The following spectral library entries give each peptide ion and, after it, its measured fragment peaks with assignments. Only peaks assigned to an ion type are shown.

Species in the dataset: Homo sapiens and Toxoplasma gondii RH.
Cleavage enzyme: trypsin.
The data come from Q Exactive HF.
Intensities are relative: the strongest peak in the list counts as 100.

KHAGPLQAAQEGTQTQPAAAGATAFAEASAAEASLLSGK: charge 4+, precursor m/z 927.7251
- 120.0812: 6 <F immonium>
- 291.1668: 11 <y3>
- 404.2494: 9 <y4>
- 566.2941: 6 <b11++>
- 604.3625: 14 <b6>
- 645.3250: 9 <b13++>
- 672.0094: 10 <b21+++>
- 675.4098: 27 <y7>
- 804.4493: 40 <y8>
- 814.9083: 17 <b16-H2O++>
- 823.9121: 75 <b16++>
- 875.4885: 90 <y9>
- 907.9706: 8 <b18++>
- 943.4789: 57 <b19++>
- 946.5243: 41 <y10>
- 978.9915: 49 <b20++>
- 1007.5098: 50 <b21++>
- 1033.5486: 91 <y11>
- 1043.0363: 12 <b22++>
- 1084.5643: 100 <b23-H2O++>
- 1093.5439: 44 <b23++>
- 1095.5341: 13 <y24++>
- 1120.0583: 76 <b24-H2O++>
- 1129.0771: 90 <b24++>
- 1233.6128: 31 <y13>
- 1287.6614: 18 <y14-NH3>
- 1304.6925: 14 <y14>
ID confidence: 99%

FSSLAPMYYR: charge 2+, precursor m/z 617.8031
- 120.0812: 7 <F immonium>
- 136.0760: 3 <Y immonium>
- 169.0975: 2 <int AP>
- 173.1289: 5 <int SL-CO>
- 175.1195: 6 <y1>
- 201.1239: 3 <int SL>
- 207.1132: 3 <a2>
- 217.0982: 2 <b2-H2O>
- 304.1299: 7 <b3-H2O>
- 365.1757: 4 <y5++>
- 392.1642: 3 <int PMY>
- 484.2174: 3 <y3-NH3>
- 501.2477: 4 <y3>
- 632.2870: 3 <y4>
- 712.3104: 12 <y5-NH3>
- 729.3391: 100 <y5>
- 783.3571: 4 <y6-NH3>
- 800.3767: 56 <y6>
- 913.4622: 22 <y7>
- 1000.4944: 61 <y8>
- 1087.5309: 36 <y9>
ID confidence: 99%

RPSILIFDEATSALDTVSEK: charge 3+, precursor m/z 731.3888
- 120.0813: 6 <F immonium>
- 201.1236: 2 <int SI>
- 245.0779: 3 <int DE>
- 263.1033: 5 <int FD>
- 340.7273: 2 <b6++>
- 363.1876: 12 <y3>
- 392.1453: 4 <int FDE>
- 454.2803: 5 <b4>
- 462.2570: 4 <y4>
- 471.7749: 4 <b8++>
- 536.2968: 9 <b9++>
- 539.3668: 3 <a5>
- 563.3070: 16 <y5>
- 567.3622: 32 <b5>
- 571.8184: 6 <b10++>
- 652.4510: 17 <a6>
- 656.8462: 6 <b12-H2O++>
- 660.3242: 2 <y6-H2O>
- 678.3317: 28 <y6>
- 680.4465: 81 <b6>
- 791.4169: 48 <y7>
- 827.5155: 34 <b7>
- 862.4498: 37 <y8>
- 942.5455: 100 <b8>
- 949.4830: 58 <y9>
- 1043.5959: 7 <a9>
- 1050.5304: 53 <y10>
- 1071.5864: 93 <b9>
- 1142.6335: 36 <b10>
ID confidence: 99%

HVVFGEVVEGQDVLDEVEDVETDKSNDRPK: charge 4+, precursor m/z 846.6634
- 301.1149: 2 <int GQD>
- 336.2038: 3 <b3>
- 344.1454: 2 <int DEV>
- 400.2672: 5 <y3>
- 430.1577: 3 <int EGQD>
- 540.2975: 3 <b5>
- 629.3356: 3 <y5>
- 641.3422: 4 <a6>
- 644.8292: 5 <y11++>
- 669.3369: 42 <b6>
- 702.3421: 8 <y12++>
- 716.3707: 12 <y6>
- 740.4147: 10 <a7>
- 750.3886: 3 <b7-H2O>
- 766.8645: 12 <y13++>
- 768.4048: 78 <b7>
- 816.3975: 19 <y14++>
- 844.4667: 25 <y7>
- 867.4755: 40 <b8>
- 871.9124: 8 <y15-H2O++>
- 880.9200: 23 <y15++>
- 929.4256: 10 <y16-H2O++>
- 938.4337: 58 <y16++>
- 959.4868: 10 <y8>
- 985.9707: 12 <y17-H2O++>
- 994.9777: 100 <y17++>
- 996.5189: 18 <b9>
- 1035.9984: 4 <y18-NH3++>
- 1042.5283: 8 <y9-H2O>
- 1044.5096: 38 <y18++>
- 1053.5331: 7 <b10>
- 1060.5359: 24 <y9>
- 1093.5175: 10 <y19-NH3++>
- 1102.0236: 49 <y19++>
- 1157.5385: 10 <y20-NH3++>
- 1166.0543: 5 <y20++>
- 1171.5712: 5 <y10-H2O>
- 1186.0450: 6 <y21-NH3++>
- 1189.5854: 32 <y10>
- 1194.5597: 35 <y21++>
- 1250.5833: 6 <y22-NH3++>
- 1259.0822: 15 <y22++>
- 1288.6471: 22 <y11>
- 1296.6307: 17 <b12>
- 1403.6779: 18 <y12>
- 1532.7195: 28 <y13>
ID confidence: 99%

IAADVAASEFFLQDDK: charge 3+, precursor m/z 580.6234
- 120.0813: 49 <F immonium>
- 129.1026: 11 <y1-H2O>
- 147.1132: 8 <y1>
- 242.1502: 5 <int VAA>
- 262.1411: 11 <y2>
- 286.1414: 8 <int ADV>
- 357.1782: 16 <int LQD>
- 359.1203: 11 <int QDD>
- 371.1900: 6 <b4>
- 377.1695: 11 <y3>
- 488.1974: 28 <y4-NH3>
- 505.2263: 30 <y4>
- 618.3132: 69 <y5>
- 765.3802: 100 <y6>
- 912.4410: 58 <y7>
ID confidence: 99%